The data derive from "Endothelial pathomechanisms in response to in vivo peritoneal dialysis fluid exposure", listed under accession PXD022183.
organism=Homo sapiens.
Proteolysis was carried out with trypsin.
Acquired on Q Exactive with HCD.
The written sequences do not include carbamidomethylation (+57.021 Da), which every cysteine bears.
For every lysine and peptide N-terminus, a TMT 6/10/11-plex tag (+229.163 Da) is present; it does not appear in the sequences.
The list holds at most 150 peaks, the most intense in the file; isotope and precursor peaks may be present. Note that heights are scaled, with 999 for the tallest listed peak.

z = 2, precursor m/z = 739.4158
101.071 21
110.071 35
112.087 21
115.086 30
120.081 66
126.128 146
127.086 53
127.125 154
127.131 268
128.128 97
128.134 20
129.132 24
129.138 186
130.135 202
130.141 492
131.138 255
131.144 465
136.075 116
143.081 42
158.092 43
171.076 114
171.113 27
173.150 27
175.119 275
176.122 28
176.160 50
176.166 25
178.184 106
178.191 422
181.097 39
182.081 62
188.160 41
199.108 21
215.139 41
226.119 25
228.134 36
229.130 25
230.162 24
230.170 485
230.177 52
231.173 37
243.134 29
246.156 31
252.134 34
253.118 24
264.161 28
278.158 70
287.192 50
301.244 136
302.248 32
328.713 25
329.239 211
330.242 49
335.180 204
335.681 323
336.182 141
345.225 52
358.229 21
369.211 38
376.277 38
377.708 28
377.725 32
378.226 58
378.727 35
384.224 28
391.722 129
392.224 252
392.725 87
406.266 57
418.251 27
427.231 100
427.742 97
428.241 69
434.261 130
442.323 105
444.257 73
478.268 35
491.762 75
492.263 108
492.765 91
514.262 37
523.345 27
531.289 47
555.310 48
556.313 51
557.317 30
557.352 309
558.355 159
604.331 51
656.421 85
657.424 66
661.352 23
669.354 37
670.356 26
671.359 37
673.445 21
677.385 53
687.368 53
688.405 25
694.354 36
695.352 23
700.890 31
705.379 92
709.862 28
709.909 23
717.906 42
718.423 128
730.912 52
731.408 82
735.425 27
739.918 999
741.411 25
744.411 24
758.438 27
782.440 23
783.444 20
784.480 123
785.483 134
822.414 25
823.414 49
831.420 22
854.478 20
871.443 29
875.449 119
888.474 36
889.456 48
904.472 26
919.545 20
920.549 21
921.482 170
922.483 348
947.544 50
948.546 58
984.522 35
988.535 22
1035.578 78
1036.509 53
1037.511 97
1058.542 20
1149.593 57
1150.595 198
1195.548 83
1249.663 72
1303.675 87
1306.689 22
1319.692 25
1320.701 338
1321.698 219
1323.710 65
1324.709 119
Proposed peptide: VLDVQYSPTAR (very high, 99%)
Mods: only the fixed ones
Theoretical neutral mass: 1476.8139 Da
Precursor error: +2.1 ppm
Share of listed intensity explained: 40%
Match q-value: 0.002
From protein: Cell adhesion molecule 4 (CADM4, Q8NFZ8)
Protein's organism: Homo sapiens
Cleavage: one end was not made by the enzyme
Assignments: 175.12 y1; 246.16 y2; 444.26 y4; 531.29 y5; 694.35 y6; 822.41 y7; 921.48 y8; 1036.51 y9; 1149.59 y10; 329.24 b1; 442.32 b2; 557.35 b3; 656.42 b4; 784.48 b5; 947.54 b6; 158.09 y1-NH3; 229.13 y2-NH3; 427.23 y4-NH3; 514.26 y5-NH3; 301.24 a1; 919.55 a6; 101.07 imm Q; 112.09 imm R-NH3; 136.08 imm Y; 230.17 tag ion; 126.13 reporter; 127.13 reporter; 127.13 reporter; 128.13 reporter; 128.13 reporter; 129.13 reporter; 129.14 reporter; 130.14 reporter; 130.14 reporter; 131.14 reporter; 131.14 reporter; 176.12 y1 iso1; 231.17 tag ion iso1; 302.25 a1 iso1; 330.24 b1 iso1; 558.36 b3 iso1; 657.42 b4 iso1; 695.35 y6 iso1; 920.55 a6 iso1; 948.55 b6 iso1